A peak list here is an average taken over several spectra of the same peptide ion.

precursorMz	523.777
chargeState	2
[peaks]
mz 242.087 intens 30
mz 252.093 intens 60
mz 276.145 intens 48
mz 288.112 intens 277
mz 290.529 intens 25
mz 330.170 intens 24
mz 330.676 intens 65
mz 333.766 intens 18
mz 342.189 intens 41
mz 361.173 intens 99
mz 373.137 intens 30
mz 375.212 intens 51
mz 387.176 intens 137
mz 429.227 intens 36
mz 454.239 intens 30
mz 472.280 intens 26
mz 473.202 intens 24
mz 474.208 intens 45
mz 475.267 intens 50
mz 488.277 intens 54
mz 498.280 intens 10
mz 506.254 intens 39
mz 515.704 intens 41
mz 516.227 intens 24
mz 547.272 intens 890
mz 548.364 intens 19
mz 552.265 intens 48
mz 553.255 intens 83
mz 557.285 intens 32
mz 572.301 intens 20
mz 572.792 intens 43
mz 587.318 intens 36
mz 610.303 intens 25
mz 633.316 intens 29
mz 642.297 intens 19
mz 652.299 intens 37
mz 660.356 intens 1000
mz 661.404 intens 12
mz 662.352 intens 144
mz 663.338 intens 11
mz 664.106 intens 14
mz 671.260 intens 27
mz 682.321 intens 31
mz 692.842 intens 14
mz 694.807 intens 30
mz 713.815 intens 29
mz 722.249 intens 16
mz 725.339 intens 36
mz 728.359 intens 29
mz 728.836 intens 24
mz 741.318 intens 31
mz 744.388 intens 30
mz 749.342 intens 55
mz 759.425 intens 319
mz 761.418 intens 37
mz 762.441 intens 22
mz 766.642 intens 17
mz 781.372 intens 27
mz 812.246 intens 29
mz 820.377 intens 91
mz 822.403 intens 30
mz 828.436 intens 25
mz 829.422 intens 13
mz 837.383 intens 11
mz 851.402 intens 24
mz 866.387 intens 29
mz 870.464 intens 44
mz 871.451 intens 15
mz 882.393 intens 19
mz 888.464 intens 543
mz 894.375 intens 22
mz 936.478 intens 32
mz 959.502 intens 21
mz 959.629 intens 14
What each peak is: y3 +GER at 361.17; y5 +SV at 547.27; y6 +I at 660.36; y6(2+) at 330.68; y7 +V at 759.43; y8 +E at 888.46; y9 +A at 959.50; b3 +SAE at 288.11; b4 +V at 387.18; y8-H2O at 870.46; y8-NH3 at 871.45; int(EVIS) at 429.23
Proposed sequence: SAEVISVGER
ID confidence: 0.99
Modified residues: none
Formula: C43H75N13O17
Matched intensity: 63%

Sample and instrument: Source organism: Zea mays. Fragmentation by CID.